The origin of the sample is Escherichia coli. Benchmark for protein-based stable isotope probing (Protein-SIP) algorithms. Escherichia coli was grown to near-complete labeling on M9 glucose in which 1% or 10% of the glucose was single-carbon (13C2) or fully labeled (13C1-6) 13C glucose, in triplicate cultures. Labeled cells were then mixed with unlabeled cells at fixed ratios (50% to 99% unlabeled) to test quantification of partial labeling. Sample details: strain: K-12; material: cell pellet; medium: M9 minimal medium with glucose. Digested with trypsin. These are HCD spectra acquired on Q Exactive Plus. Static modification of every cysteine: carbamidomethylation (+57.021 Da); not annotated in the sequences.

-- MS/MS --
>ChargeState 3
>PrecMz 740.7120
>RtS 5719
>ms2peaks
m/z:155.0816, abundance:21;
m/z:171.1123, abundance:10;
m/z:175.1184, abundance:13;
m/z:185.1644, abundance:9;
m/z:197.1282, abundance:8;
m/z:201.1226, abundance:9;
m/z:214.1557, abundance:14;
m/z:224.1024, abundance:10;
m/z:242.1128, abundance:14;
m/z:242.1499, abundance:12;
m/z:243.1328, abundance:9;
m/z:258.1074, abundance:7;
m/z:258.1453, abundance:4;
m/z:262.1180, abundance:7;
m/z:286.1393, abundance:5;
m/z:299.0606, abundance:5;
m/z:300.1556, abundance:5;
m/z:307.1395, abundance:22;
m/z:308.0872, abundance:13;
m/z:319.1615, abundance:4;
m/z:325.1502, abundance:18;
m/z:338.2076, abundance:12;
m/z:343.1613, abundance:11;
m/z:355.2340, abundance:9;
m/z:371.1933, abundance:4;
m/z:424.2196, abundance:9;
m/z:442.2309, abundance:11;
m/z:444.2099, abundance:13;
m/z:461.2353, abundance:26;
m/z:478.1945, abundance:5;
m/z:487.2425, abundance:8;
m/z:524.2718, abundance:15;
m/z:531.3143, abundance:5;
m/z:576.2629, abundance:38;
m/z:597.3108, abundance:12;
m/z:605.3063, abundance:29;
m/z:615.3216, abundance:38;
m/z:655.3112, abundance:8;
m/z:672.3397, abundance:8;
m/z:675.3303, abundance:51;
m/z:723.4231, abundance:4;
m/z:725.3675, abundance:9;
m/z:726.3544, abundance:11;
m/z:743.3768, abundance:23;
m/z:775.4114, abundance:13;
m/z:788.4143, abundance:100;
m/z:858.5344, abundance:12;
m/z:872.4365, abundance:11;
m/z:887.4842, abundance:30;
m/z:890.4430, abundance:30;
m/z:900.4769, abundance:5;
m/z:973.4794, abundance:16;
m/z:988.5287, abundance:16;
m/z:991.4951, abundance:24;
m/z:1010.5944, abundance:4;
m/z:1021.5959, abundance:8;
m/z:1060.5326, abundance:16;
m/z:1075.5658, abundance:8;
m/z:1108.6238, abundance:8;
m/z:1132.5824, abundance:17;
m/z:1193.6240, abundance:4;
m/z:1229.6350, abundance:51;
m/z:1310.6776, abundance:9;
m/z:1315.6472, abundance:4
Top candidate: QLLEGMAFTPGSTVIVDQGEK - almost certain, 99%
Mods: none
Monoisotopic mass: 2219.1144 Da
Precursor mass error: -0.1 ppm
Intensity explained: 71%
Backbone bonds with an ion: 14 of 20
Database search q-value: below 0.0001
Protein match: Multifunctional conjugation protein TraI (traI, P14565)
Protein positions: 492-512
Taxon: Escherichia coli
Residues whose order the peaks leave open: Q1-L2, E4-M6, Q18-K21
Annotation: 461.2353: y4; 576.2629: y5; 675.3303: y6; 788.4143: y7; 887.4842: y8; 988.5287: y9; 1075.5658: y10; 1132.5824: y11; 1229.6350: y12; 615.3216: y12++; 242.1499: b2; 355.2340: b3; 672.3397: b6; 743.3768: b7; 890.4430: b8; 991.4951: b9; 258.1453: y2-H2O; 444.2099: y4-NH3; 338.2076: b3-NH3; 524.2718: b5-NH3; 655.3112: b6-NH3; 725.3675: b7-H2O; 726.3544: b7-NH3; 872.4365: b8-H2O; 973.4794: b9-H2O; 214.1557: a2; 155.0816: internal PG; 201.1226: internal TV; 224.1024: internal PGS-H2O; 242.1128: internal PGS; 243.1328: internal LE; 300.1556: internal LEG; 343.1613: internal VDQ; 442.2309: internal PGSTV